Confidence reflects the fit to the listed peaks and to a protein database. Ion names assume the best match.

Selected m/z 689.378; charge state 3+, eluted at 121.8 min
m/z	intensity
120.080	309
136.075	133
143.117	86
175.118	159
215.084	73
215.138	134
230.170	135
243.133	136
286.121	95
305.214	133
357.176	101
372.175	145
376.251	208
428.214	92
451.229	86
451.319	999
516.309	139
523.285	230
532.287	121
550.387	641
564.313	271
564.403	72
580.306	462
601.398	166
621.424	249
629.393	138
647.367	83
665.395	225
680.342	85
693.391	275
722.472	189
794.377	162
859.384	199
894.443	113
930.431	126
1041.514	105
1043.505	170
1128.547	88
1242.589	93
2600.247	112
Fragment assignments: 451.319 [y1]; 550.387 [y2]; 621.424 [y3]; 722.472 [y4]; 243.133 [b2]; 372.175 [b3]; 859.384 [b7]; 1043.505 [b9]; 215.138 [a2]; 357.176 [int(INE)]; 428.214 [int(NELA)]; 305.214 [whole tag]
Putative peptide: LEEMINELAVAMTAVK(+304.21) (prob. 0.99)
Mods: a TMTpro tag on K16
Molecular formula: C84[13C]7H157N19[15N]2O28S2
Share of listed intensity explained: 42%
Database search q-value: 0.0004
Organism: Mus musculus

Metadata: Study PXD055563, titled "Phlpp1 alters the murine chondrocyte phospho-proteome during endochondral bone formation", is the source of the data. Sample species: Mus musculus. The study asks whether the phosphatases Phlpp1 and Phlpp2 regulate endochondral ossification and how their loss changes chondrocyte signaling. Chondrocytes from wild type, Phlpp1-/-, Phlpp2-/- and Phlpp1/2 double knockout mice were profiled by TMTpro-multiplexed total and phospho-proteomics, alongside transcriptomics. Proteolysis was carried out with trypsin. The data come from Orbitrap Fusion Lumos.